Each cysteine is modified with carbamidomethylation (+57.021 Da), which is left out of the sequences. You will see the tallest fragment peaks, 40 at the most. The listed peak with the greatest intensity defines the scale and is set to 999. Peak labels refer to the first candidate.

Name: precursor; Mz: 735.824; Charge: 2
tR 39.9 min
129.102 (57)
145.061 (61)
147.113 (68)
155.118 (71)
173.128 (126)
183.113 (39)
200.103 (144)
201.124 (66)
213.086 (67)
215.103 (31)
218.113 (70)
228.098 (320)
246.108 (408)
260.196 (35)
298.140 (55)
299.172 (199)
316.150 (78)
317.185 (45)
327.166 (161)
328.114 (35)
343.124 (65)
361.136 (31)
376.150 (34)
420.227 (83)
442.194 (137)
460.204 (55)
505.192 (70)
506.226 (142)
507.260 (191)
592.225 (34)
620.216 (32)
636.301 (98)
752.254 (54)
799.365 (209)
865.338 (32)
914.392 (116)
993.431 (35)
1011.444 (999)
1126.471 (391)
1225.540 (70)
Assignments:
mz,ion
147.113,y1
260.196,y2
420.227,y3
507.260,y4
636.301,y5
799.365,y6
914.392,y7
1011.444,y8
506.226,y8++
1126.471,y9
1225.540,y10
145.061,b2
246.108,b3
460.204,b5
129.102,y1-H2O
993.431,y8-H2O
228.098,b3-H2O
327.166,b4-H2O
442.194,b5-H2O
218.113,a3
173.128,internal-TV-CO
183.113,internal-TV-H2O
201.124,internal-TV
213.086,internal-DP
215.103,internal-VD
298.140,internal-TVD-H2O
316.150,internal-TVD
328.114,internal-DPD
376.150,internal-PDY
505.192,internal-PDYE
592.225,internal-PDYES
752.254,internal-PDYESC
Assignment: SGTVDPDYESCIK
How sure: 0.99
Formula: C61H95N15O25S; Calculated monoisotopic mass: 1469.6344 Da; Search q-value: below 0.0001; Species: Fervidobacterium pennivorans; Termini: one end was not made by the enzyme; Order not fixed by the main ion series: S1-G2

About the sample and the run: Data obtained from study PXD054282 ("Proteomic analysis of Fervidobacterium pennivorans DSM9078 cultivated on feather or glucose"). The sample was taken from Fervidobacterium pennivorans DSM 9078. Experimental condition: strain: DSM 9078; genome: CP003260. Digestion: trypsin. Measurements were performed with Orbitrap Exploris 480 as the instrument.